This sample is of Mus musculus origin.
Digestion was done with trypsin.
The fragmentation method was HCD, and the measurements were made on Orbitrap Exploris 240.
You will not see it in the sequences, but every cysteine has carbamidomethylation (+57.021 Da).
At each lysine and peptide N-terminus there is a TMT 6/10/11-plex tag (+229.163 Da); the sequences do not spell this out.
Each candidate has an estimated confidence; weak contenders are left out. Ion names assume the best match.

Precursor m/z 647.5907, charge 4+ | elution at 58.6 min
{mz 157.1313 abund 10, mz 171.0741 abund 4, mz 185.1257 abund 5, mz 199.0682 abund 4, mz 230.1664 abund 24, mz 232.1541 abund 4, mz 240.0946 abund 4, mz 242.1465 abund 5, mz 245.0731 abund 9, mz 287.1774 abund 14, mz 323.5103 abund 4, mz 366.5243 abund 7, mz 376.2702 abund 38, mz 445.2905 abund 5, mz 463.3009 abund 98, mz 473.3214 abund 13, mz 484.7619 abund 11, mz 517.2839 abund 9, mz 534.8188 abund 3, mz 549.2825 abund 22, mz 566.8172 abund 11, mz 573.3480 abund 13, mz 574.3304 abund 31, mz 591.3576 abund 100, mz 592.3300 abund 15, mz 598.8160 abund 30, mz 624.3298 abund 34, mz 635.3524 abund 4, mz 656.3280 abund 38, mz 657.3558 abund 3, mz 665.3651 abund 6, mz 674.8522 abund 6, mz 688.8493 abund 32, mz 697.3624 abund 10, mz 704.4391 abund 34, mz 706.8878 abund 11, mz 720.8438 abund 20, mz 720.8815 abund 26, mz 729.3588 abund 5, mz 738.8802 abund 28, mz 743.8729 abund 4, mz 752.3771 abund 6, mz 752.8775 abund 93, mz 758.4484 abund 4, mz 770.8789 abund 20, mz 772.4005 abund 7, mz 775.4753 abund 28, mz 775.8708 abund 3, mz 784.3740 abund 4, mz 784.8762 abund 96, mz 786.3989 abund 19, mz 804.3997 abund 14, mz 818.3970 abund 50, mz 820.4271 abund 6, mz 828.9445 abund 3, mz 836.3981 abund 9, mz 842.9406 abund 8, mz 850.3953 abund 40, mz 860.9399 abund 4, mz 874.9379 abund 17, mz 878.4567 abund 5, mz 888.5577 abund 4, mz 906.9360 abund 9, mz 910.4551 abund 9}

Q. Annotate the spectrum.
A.
int(LA-CO): 157.1313
int(LA): 185.1257
whole tag: 230.1664
y2^2+: 232.1541
int(IQ): 242.1465
int(DE): 245.0731
y3-H2O^2+: 287.1774
y1: 376.2702
y2-H2O: 445.2905
y2: 463.3009
b4^2+: 484.7619
b5^2+: 549.2825
y3-H2O: 573.3480
y8^2+: 574.3304
y3: 591.3576
b6^2+: 598.8160
b7^2+: 656.3280
y4: 704.4391
b8^2+: 720.8438
y5-NH3: 758.4484
y5: 775.4753
b9-H2O^2+: 775.8708
b9^2+: 784.8762
b10^2+: 850.3953
y6: 888.5577
b11^2+: 906.9360

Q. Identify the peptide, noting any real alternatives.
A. M[Oxidation]SM[Oxidation]KEVDEQMLAIQSK
Certainty: 99%
Other possibilities: none found

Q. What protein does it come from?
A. Tubulin beta-3 chain (Tubb3, Q9ERD7), residues 321 to 336.